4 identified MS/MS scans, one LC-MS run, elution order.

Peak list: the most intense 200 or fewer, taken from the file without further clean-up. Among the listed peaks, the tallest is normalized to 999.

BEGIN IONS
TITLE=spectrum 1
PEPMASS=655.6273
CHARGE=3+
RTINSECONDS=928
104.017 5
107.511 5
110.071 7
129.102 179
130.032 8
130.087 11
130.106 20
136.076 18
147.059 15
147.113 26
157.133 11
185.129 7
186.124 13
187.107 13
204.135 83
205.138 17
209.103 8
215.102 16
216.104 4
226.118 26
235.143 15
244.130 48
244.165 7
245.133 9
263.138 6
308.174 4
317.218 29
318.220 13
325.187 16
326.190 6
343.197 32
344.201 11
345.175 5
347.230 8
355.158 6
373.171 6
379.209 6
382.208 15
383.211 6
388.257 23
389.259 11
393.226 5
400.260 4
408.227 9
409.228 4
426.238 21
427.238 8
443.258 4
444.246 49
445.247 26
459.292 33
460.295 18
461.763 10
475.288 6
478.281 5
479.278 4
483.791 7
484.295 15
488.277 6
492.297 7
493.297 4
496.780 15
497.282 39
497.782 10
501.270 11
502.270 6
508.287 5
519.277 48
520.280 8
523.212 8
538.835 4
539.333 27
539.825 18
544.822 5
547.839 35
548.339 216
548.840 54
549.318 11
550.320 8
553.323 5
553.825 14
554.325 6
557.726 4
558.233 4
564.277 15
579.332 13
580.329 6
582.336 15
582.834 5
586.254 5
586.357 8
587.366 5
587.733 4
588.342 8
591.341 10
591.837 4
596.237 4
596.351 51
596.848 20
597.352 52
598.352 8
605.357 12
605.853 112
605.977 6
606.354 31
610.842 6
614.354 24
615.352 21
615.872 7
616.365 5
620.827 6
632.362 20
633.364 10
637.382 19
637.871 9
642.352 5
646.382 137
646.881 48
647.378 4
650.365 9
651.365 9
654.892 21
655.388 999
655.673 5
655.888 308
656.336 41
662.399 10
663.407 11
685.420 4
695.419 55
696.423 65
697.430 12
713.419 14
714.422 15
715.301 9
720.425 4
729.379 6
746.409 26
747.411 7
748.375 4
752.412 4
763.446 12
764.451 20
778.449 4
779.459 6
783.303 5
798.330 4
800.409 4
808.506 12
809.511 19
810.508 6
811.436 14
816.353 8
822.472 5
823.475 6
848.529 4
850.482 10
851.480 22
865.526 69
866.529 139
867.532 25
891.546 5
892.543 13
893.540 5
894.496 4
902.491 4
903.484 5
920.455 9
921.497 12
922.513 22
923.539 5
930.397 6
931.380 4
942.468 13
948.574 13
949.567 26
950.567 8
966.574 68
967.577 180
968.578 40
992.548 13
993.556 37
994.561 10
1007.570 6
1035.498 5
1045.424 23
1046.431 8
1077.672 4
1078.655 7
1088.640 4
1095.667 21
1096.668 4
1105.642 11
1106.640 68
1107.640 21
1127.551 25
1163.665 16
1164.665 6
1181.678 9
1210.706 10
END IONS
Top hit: YVAHDETNDC[+71.0371]NIGDTVK (confidence 0.90)
What each peak is: 110.071: immonium H; 129.102: y1-H2O+; 130.087: y1-NH3+; 130.106: y1-H2O+ isotope; 136.076: immonium Y; 147.113: y1+; 235.143: a2+; 263.138: b2+; 308.174: y6-NH3++; 347.230: y3+; 444.246: y4-H2O+; 445.247: y4-H2O+ isotope; 501.270: y5-H2O+; 502.270: y5-H2O+ isotope; 519.277: y5+; 520.280: y5+ isotope; 523.212: b9++; 614.354: y6-H2O+; 632.362: y6+; 633.364: y6+ isotope; 715.301: b6+; 729.379: y7-NH3+; 746.409: y7+; 747.411: y7+ isotope; 816.353: b7+; 920.455: y8+; 930.397: b8+; 1045.424: b9+; 1046.431: b9+ isotope
Looks chimeric with: VDKTGIVHAAIGK (2+, m/z 654.89): 204.135: y2+; 215.102: b2+; 317.218: y3+; 343.197: b3+; 388.257: y4+; 459.292: y5+; 596.351: y6+; 695.419: y7+; 713.419: b7+; 808.506: y8+; 850.482: b8+; 865.526: y9+; 966.574: y10+; 992.548: b10+; 1105.642: b11+

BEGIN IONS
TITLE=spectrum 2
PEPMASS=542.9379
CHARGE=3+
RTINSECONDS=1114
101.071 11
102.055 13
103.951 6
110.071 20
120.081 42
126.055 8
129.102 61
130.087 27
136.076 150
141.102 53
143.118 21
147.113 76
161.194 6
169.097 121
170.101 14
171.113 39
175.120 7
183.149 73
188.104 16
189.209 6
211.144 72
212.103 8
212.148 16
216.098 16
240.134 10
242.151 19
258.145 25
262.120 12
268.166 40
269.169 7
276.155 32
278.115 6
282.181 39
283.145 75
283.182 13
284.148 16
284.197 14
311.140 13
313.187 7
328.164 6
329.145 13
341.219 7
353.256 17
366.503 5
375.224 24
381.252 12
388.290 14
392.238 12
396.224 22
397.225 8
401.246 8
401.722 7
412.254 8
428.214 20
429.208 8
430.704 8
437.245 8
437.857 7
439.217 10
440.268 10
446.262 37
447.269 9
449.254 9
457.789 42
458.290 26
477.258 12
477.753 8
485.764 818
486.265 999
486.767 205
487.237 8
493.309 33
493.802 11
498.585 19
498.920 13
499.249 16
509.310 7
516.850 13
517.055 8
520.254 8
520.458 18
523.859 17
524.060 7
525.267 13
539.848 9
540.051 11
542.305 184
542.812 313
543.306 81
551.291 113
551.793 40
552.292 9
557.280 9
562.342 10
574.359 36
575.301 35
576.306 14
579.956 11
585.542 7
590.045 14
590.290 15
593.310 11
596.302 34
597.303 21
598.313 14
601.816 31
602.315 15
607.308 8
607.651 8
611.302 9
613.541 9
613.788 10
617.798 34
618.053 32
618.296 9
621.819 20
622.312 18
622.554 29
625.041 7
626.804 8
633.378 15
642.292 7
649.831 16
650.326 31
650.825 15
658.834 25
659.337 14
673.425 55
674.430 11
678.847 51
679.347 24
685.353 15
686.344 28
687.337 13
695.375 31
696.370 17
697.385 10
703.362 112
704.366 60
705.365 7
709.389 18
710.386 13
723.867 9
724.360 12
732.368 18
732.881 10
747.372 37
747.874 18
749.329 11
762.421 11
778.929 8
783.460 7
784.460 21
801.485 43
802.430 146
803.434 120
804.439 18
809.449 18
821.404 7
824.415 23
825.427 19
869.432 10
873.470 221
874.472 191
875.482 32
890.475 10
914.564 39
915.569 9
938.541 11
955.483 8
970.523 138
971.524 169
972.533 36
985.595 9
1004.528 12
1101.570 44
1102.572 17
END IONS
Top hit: YFNTPNQEALC[+71.0371]KK (confidence 0.90)
What each peak is: 101.071: immonium Q; 102.055: immonium E; 120.081: immonium F; 129.102: y1-H2O+; 130.087: y1-NH3+; 136.076: immonium Y; 147.113: y1+; 283.145: a2+; 284.148: a2+ isotope; 311.140: b2+; 449.254: y3+; 551.291: y9++; 551.793: y9++ isotope; 552.292: y9++ 2nd isotope; 562.342: y4+; 593.310: y10-NH3++; 601.816: y10++; 602.315: y10++ isotope; 633.378: y5+; 649.831: y11-H2O++; 650.326: y11-NH3++; 650.825: y11-NH3++ isotope; 658.834: y11++; 659.337: y11++ isotope; 723.867: y12-NH3++; 732.368: y12++; 762.421: y6+; 890.475: y7+; 1004.528: y8+; 1101.570: y9+; 1102.572: y9+ isotope
Looks chimeric with: IPAVQEAVEK (2+, m/z 542.31): 211.144: b2+; 276.155: y2+; 282.181: b3+; 375.224: y3+; 381.252: b4+; 446.262: y4+; 509.310: b5+; 575.301: y5+; 703.362: y6+; 709.389: b7+; 802.430: y7+; 873.470: y8+; 970.523: y9+

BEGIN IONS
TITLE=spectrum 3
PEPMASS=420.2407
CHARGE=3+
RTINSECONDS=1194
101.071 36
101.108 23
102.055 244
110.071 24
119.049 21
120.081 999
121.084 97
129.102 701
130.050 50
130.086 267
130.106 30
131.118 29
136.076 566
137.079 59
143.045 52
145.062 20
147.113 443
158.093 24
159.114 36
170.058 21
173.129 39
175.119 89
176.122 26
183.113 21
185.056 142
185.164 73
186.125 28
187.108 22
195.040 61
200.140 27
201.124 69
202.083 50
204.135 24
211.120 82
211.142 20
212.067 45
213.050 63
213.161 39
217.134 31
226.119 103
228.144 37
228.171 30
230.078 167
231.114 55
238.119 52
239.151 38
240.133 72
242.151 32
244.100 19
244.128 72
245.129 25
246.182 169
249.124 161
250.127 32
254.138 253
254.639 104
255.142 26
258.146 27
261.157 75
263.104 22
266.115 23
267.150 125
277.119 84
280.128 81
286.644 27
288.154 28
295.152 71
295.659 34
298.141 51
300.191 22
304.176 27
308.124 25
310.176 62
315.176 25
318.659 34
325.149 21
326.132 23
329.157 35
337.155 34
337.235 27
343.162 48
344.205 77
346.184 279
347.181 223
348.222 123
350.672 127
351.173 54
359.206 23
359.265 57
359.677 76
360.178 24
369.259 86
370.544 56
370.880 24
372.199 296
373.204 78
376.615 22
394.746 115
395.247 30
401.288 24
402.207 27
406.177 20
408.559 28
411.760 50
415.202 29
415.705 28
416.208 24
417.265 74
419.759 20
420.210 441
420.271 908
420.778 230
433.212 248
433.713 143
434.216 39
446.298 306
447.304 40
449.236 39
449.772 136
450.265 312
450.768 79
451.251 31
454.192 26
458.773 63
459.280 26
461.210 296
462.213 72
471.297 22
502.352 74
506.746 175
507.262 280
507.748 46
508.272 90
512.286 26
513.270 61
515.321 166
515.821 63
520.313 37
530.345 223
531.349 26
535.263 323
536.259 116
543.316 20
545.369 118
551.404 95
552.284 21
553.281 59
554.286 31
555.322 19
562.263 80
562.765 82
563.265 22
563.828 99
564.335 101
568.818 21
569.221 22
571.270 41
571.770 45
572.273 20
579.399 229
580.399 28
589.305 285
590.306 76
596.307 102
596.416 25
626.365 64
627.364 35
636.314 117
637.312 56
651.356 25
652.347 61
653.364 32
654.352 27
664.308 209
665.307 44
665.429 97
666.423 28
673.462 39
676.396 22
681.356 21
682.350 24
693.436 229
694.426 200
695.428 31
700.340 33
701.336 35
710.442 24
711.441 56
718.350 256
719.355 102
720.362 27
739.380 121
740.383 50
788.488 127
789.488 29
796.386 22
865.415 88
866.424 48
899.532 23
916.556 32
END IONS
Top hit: DNLQDKVSIVK (confidence 0.99)
What each peak is: 101.071: immonium Q; 101.108: immonium K; 129.102: y1-H2O+; 130.086: y1-NH3+; 130.106: y1-H2O+ isotope; 147.113: y1+; 202.083: a2+; 212.067: b2-H2O+; 213.050: b2-NH3+; 228.171: y2-H2O+; 230.078: b2+; 246.182: y2+; 300.191: int. VSI; 325.149: b3-H2O+; 326.132: b3-NH3+; 337.235: y6++; 343.162: b3+; 359.265: y3+; 394.746: y7++; 395.247: y7++ isotope; 446.298: y4+; 447.304: y4+ isotope; 449.772: y8-H2O++; 450.265: y8-NH3++; 450.768: y8-NH3++ isotope; 454.192: b4-NH3+; 458.773: y8++; 507.262: b9++; 515.321: y9++; 515.821: y9++ isotope; 545.369: y5+; 563.828: y10-NH3++; 564.335: y10-NH3++ isotope; 569.221: b5-NH3+; 673.462: y6+; 788.488: y7+; 789.488: y7+ isotope; 796.386: b7-NH3+; 916.556: y8+
Looks chimeric with: ARSGYEFFEKDGNR (4+, m/z 419.70): 175.119: y1+; 228.144: b2+; 315.176: b3+; 346.184: y3+; 372.199: b4+; 461.210: y4+; 535.263: b5+; 589.305: y5+; 664.308: b6+; 718.350: y6+; 865.415: y7+

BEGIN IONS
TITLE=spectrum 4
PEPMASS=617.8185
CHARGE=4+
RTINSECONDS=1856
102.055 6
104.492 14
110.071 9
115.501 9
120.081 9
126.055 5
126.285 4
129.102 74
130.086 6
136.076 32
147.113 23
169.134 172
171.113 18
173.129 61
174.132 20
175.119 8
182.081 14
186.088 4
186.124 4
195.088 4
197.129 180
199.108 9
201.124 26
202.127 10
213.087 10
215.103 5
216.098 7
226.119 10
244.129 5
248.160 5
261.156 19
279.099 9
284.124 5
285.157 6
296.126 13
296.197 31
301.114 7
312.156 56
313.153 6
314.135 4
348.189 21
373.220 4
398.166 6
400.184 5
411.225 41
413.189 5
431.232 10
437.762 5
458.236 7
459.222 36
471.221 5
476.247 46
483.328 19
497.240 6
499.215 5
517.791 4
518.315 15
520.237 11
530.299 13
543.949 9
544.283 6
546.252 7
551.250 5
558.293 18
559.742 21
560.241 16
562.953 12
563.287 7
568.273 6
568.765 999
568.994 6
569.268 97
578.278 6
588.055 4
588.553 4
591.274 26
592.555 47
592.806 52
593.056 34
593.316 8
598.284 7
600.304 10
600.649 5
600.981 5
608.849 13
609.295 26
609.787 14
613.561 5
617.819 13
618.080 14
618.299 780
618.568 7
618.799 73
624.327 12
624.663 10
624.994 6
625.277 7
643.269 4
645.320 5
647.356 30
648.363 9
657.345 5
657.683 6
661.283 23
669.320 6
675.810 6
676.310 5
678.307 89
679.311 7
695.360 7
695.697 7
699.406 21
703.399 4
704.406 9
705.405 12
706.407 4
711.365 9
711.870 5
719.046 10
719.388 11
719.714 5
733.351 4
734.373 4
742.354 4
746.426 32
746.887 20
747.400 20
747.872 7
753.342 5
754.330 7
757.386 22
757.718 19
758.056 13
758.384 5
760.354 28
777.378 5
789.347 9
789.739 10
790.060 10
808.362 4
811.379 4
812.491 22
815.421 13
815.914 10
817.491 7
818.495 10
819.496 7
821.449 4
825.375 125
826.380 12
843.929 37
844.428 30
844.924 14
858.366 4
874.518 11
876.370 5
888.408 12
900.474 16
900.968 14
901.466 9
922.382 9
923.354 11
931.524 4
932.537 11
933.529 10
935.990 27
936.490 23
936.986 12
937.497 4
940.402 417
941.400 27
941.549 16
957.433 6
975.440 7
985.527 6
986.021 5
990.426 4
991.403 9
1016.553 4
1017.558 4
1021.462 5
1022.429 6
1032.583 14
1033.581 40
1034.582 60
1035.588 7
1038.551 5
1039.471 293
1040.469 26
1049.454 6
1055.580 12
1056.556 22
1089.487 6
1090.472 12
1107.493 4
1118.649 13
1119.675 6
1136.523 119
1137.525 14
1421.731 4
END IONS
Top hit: TPDANVAIGHAC[+71.0371]EPFKVEMVIR (confidence 0.90)
What each peak is: 102.055: immonium E; 110.071: immonium H; 120.081: immonium F; 171.113: a2+; 175.119: y1+; 199.108: b2+; 296.126: b3-H2O+; 314.135: b3+; 437.762: y7++; 471.221: a5+; 499.215: b5+; 518.315: y4+; 543.949: y13+++; 544.283: y13+++ isotope; 562.953: y14+++; 563.287: y14+++ isotope; 592.555: y21++++; 592.806: y21++++ isotope; 593.056: y21++++ 2nd isotope; 598.284: b6+; 600.649: y15+++; 600.981: y15+++ isotope; 613.561: prec-NH3++++; 617.819: prec++++; 624.327: y16+++; 624.663: y16+++ isotope; 624.994: y16+++ 2nd isotope; 647.356: y5+; 648.363: y5+ isotope; 657.345: y17+++; 657.683: y17+++ isotope; 669.320: b7+; 675.810: b13++; 676.310: b13++ isotope; 695.360: y18+++; 695.697: y18+++ isotope; 711.365: y11++; 711.870: y11++ isotope; 719.046: y19+++; 746.426: y6+; 746.887: y12++; 757.386: y20+++; 757.718: y20+++ isotope; 758.056: y20+++ 2nd isotope; 758.384: y20+++ 3rd isotope; 789.347: b15-NH3++; 789.739: y21+++; 815.421: y13++; 843.929: y14++; 844.428: y14++ isotope; 844.924: y14++ 2nd isotope; 874.518: y7+; 900.474: y15++; 900.968: y15++ isotope; 901.466: y15++ 2nd isotope; 935.990: y16++; 936.490: y16++ isotope; 936.986: y16++ 2nd isotope; 985.527: y17++; 986.021: y17++ isotope; 1118.649: y9+; 1421.731: y11+

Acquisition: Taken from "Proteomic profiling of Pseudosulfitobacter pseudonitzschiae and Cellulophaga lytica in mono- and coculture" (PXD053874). The study's record names Cellulophaga lytica and Pseudosulfitobacter pseudonitzschiae. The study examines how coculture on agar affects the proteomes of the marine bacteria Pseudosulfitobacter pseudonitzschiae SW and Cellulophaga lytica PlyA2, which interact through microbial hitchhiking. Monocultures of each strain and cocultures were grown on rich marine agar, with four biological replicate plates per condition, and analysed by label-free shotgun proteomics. Sample conditions: material: cells from agar colonies; medium: RMAR agar (1.2% agar). The proteins were cleaved with trypsin. The spectra come from Orbitrap Exploris 480, and fragmentation was by HCD.